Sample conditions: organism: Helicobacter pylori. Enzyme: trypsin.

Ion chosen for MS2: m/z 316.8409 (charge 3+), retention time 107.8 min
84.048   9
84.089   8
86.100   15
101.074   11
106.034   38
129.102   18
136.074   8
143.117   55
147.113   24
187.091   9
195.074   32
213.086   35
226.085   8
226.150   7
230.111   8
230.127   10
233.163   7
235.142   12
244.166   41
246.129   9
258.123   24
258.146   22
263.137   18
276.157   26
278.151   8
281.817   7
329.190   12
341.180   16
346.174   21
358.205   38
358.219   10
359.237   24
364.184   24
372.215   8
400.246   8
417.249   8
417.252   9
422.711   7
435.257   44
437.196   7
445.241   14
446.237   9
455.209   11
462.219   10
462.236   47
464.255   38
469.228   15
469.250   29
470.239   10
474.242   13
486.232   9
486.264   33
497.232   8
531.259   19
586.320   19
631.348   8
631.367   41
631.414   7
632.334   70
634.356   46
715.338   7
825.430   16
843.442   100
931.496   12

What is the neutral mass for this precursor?
Taking the proton mass 1.00728 off the m/z and then multiplying by 3 gives 947.501 Da.

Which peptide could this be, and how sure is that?
VYTVQNPK
Conf.: near certain, 99%

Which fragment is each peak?
129.10 (y1-H2O+) | 136.07 (imm Y) | 147.11 (y1+) | 235.14 (a2+) | 244.17 (y2+) | 263.14 (b2+) | 341.18 (y3-NH3+) | 346.17 (b3-H2O+) | 358.21 (y3+) | 364.18 (b3+) | 445.24 (b4-H2O+) | 486.26 (y4+)

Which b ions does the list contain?
b2 and b3.

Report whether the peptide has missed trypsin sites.
Missed cleavages: none.

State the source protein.
Malate:quinone oxidoreductase (mqo, O24913, Helicobacter pylori), residues 259 to 266.

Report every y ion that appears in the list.
y1, y2, y3 and y4.